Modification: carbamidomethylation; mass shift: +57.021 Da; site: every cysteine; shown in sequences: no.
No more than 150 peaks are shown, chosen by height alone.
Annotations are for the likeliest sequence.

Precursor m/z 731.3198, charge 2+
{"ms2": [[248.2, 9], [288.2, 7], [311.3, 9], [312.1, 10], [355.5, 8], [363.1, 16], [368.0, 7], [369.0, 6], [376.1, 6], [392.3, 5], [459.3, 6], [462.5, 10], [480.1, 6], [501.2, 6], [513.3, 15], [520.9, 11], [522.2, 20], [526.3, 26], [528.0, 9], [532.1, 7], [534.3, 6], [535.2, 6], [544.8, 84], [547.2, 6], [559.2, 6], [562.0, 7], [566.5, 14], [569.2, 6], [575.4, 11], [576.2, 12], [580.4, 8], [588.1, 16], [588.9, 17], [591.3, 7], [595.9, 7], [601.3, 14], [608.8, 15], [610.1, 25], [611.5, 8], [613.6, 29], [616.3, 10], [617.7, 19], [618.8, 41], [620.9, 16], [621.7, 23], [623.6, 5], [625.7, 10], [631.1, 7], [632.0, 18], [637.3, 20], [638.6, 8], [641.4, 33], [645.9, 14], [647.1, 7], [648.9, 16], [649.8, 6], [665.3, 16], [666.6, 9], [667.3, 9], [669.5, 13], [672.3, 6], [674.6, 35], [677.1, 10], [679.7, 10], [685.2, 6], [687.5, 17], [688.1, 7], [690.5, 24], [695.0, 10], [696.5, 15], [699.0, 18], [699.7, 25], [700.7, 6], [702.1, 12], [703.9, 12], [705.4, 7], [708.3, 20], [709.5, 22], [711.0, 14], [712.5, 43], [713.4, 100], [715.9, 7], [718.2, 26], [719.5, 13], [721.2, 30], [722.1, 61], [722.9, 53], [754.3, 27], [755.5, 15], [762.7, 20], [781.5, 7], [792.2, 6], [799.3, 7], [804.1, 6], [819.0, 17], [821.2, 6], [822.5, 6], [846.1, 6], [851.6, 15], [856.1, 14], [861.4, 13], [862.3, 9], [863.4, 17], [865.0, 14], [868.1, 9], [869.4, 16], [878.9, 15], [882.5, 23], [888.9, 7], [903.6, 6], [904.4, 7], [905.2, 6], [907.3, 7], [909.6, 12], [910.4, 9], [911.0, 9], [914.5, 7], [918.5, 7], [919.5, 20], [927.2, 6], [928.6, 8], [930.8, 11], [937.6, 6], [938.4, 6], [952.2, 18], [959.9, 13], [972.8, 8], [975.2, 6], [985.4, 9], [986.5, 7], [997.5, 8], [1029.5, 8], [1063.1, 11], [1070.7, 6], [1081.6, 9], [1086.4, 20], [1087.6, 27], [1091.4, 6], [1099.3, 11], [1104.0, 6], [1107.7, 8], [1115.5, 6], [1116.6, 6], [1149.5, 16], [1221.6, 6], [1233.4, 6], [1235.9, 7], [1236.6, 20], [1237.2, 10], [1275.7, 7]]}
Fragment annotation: 363.1 y3 | 376.1 b5 | 526.3 y4 | 641.4 y5 | 645.9 y11^2 | 674.6 y12^2 | 708.3 b8 | 722.1 p-18^2 | 754.3 y6 | 882.5 y7 | 918.5 b10-18 | 1029.5 y8 | 1086.4 y9
Ranking:
* GGGGM[Oxidation]GFQLDYSEK - confident
Observed mass: 1460.625 Da

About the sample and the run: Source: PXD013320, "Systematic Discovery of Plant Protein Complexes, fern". Sample from Ceratopteris richardii. The protein sample was treated with trypsin for digestion. Spectra were acquired on Orbitrap Fusion. The fragment scans are low resolution (about ±0.5 m/z).